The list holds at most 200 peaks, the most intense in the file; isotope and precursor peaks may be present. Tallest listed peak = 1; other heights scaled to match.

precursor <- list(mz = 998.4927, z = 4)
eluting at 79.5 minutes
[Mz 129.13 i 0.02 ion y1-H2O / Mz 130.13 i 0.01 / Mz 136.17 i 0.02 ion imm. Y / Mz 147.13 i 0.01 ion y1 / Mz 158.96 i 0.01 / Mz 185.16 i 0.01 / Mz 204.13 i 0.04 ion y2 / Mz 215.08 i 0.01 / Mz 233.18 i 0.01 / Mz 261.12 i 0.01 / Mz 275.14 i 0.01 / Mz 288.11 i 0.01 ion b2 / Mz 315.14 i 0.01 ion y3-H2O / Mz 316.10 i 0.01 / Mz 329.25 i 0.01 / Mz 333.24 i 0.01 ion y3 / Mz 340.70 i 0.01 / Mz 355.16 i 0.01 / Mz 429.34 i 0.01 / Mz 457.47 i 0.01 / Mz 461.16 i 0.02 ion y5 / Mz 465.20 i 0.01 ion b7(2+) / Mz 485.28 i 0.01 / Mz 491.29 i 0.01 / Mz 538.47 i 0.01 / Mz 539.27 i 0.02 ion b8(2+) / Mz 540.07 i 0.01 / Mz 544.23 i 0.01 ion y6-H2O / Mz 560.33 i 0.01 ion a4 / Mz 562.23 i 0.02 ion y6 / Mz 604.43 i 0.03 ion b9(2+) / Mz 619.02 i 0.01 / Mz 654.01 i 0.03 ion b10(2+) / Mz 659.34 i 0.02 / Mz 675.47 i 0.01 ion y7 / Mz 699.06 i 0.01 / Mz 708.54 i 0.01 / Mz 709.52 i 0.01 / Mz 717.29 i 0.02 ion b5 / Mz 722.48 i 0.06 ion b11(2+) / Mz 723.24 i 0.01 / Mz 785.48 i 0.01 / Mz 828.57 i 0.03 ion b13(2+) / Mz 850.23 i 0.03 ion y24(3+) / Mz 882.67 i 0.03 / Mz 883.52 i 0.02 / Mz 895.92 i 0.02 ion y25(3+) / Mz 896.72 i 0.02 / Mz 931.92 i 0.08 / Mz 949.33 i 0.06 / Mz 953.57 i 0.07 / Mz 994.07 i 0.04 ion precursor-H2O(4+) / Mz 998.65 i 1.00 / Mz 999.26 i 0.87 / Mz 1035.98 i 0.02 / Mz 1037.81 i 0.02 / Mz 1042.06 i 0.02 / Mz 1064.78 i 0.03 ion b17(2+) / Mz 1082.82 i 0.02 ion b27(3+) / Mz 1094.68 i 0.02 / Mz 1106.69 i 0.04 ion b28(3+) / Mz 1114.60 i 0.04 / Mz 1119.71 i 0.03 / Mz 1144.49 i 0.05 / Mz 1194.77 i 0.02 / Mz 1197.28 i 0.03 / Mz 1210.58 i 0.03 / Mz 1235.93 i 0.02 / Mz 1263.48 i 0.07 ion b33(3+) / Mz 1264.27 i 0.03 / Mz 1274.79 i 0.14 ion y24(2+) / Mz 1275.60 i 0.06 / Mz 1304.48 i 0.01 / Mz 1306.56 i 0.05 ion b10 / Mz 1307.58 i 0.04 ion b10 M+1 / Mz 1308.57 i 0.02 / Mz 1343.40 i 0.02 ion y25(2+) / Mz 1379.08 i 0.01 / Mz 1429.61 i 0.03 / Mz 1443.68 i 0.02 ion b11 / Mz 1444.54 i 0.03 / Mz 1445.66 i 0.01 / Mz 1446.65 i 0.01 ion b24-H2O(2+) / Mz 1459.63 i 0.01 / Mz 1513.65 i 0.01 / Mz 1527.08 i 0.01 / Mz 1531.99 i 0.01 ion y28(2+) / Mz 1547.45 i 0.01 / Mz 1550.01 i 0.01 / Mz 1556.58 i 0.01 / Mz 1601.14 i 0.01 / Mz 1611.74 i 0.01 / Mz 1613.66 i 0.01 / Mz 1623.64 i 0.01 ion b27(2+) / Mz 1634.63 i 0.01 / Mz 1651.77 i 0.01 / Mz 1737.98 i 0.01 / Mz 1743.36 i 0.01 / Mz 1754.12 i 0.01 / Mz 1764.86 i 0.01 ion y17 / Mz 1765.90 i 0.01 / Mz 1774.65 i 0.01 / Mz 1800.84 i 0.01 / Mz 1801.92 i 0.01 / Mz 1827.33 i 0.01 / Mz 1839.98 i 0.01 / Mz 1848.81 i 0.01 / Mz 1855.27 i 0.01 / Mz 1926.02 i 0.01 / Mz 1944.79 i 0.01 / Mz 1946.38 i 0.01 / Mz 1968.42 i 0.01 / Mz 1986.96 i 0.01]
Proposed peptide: MRHYEIVFMVHPDQSEQVPGMIERYTAAITGAEGK, 0.99
Mass error: +4.8 ppm | Intensity explained: 24% | Bond coverage: 17 of 34 | Precursor neutral mass: 3989.942 Da

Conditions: Enzyme used for proteolysis: trypsin. Peptides were fragmented with HCD and the spectra were recorded on Orbitrap Fusion. Low-resolution MS/MS; allow 0.5 m/z on fragment masses.